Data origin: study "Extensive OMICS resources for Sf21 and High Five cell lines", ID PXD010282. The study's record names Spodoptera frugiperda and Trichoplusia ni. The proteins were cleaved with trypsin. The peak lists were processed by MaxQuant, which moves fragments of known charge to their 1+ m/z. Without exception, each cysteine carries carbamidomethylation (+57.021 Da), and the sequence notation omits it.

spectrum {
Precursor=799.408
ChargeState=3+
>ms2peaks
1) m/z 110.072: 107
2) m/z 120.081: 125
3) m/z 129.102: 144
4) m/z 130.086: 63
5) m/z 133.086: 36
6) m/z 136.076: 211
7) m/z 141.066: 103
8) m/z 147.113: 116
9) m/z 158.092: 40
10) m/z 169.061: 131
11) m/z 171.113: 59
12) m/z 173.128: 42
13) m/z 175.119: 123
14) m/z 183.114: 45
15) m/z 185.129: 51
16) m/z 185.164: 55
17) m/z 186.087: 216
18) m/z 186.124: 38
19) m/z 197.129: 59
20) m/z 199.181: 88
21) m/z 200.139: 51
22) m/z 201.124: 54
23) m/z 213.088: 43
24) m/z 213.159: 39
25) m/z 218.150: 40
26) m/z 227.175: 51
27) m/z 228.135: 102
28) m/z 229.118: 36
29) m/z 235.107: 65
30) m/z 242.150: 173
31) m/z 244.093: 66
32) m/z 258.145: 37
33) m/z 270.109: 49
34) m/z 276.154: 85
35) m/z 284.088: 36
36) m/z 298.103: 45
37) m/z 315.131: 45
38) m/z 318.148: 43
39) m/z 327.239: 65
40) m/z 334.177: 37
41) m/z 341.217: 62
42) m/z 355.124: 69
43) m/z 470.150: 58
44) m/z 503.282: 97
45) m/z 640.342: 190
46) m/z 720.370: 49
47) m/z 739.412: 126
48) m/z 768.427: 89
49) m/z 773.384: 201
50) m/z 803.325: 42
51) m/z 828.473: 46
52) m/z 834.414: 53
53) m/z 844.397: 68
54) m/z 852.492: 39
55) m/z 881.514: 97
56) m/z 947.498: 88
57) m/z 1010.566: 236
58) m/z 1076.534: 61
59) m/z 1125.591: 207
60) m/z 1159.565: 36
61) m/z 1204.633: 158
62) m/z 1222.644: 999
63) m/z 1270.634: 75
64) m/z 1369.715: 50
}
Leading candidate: ANEGDAYVLGALPN[Deamidated]GTIVHNIEK - firm, 99%
Modified residues: deamidation on N14; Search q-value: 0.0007; Order not fixed by the main ion series: A1-N2, G4-L12, G15-T16, N20-I21
Assigned peaks: 147.11 (y1+ +K); 276.15 (y2+ +E); 503.28 (y4+ +NI); 640.34 (y5+ +H); 739.41 (y6+ +V); 852.49 (y7+ +I); 1010.57 (y9+ +GT); 1125.59 (y10+ +N[Deamidated]); 1222.64 (y11+ +P); 186.09 (b2+ +AN); 315.13 (b3+ +E); 129.10 (y1-H2O+); 130.09 (y1-NH3+); 258.15 (y2-H2O+); 1204.63 (y11-H2O+); 169.06 (b2-NH3+); 298.10 (b3-NH3+); 355.12 (b4-NH3+); 470.15 (b5-NH3+); 803.33 (b8-NH3+); 158.09 (a2+); 171.11 (internal LG); 185.13 (internal AL); 185.16 (internal VL-CO); 200.14 (internal NI-CO); 213.09 (internal PN[Deamidated]); 213.16 (internal VL); 228.14 (internal NI); 235.11 (internal AY); 242.15 (internal LGA); 244.09 (internal NE); 270.11 (internal PN[Deamidated]G); 334.18 (internal AYV); 341.22 (internal VLGA); 110.07 (imm(H)); 136.08 (imm(Y))